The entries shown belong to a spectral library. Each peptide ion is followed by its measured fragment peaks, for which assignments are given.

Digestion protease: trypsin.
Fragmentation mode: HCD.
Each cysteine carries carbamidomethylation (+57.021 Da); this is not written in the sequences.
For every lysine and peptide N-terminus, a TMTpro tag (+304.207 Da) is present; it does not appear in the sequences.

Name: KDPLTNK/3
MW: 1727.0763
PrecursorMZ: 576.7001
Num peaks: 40
110.072 34
175.119 17
183.149 11
201.098 9
211.144 18
223.156 14
230.170 30
232.177 9
233.181 17
251.151 18
288.203 44
305.215 27 intact tag
388.288 16
415.265 15
426.776 100 b2 2+
451.320 50 y1
461.287 12
544.832 16
562.353 12
565.364 21 y2
579.379 34
666.411 27 y3
691.408 17
692.407 34
692.464 23
695.419 18
697.426 18
716.411 11
783.979 18
784.478 39
786.485 24
852.545 17 b2
864.428 11
876.548 73 y5
991.576 9 y6
1405.813 10
1407.812 20
1413.835 12
1415.843 11
1417.853 10
Confidence: very strong, 99%

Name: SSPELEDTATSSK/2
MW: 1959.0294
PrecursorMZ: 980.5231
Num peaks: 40
230.170 80
232.177 22
305.215 49 intact tag
364.252 15 a1
388.288 15
392.247 93 b1
451.285 27 a2
451.321 79 y1
461.268 22 b2-H2O
479.279 100 b2
538.352 57 y2
625.384 73 y3
677.378 12 a4
705.374 62 b4
726.432 63 y4
782.476 11
790.464 13 a5
797.469 43 y5
818.458 40 b5
898.517 76 y6
947.501 48 b6
962.518 10
971.517 32 prec-H2O 2+
1013.544 45 y7
1062.529 76 b7
1142.589 31 y8
1163.576 27 b8
1234.613 31 b9
1255.672 23 y9
1335.664 19 b10
1481.767 52 y11
1568.798 21 y12
1655.830 13
1730.872 12
1784.905 12
1786.907 14
1798.906 15
1799.904 41
1802.914 63
1804.921 65
Confidence: very strong, 99%

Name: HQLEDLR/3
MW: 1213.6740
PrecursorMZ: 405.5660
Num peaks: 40
101.071 26 Q immonium
102.055 4 E immonium
110.072 45 H immonium
112.087 3 R-NH3 immonium
115.087 3
116.071 3
120.081 6
156.113 5
158.093 9 y1-NH3
175.119 29 y1
196.145 4
197.129 10
201.124 4
207.643 51
214.155 3
221.641 13 b1 2+
230.154 22
245.077 3 internal ED
248.194 3
271.177 9 y2-NH3
271.672 5
285.670 16 b2 2+
288.203 100 y2
305.215 23 intact tag
319.701 8
358.161 4 internal LED
403.230 10 y3
414.279 24 a1
438.223 3
442.274 46 b1
455.734 4 b5-NH3 2+
468.210 4
514.263 4 y4-H2O
532.273 13 y4
570.333 5 b2
588.242 4
645.357 15 y5
755.405 3 y6-H2O
756.390 9 y6-NH3
773.416 6 y6
Confidence: very strong, 99%

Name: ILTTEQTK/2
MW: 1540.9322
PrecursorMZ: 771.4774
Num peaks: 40
179.170 5
230.170 25
232.177 5
233.180 18
305.215 38 intact tag
388.288 6
390.304 40 a1
418.299 100 b1
451.320 29 y1
519.347 11
531.383 32 b2
552.368 25 y2
590.384 7
614.420 4 b3-H2O
632.431 18 b3
663.400 7 y3-NH3
680.427 19 y3
715.469 5 b4-H2O
721.358 5
733.478 9 b4
762.462 17 prec-H2O 2+
809.469 12 y4
834.527 4 a5
844.509 4 b5-H2O
862.521 18 b5
910.517 14 y5
990.580 14 b6
1011.565 19 y6
1091.627 8 b7
1124.650 22 y7
1237.735 6
1309.767 4
1312.778 4
1363.787 7
1367.798 5
1368.801 6
1380.805 19
1381.803 40
1384.815 13
1385.818 24
Confidence: very strong, 99%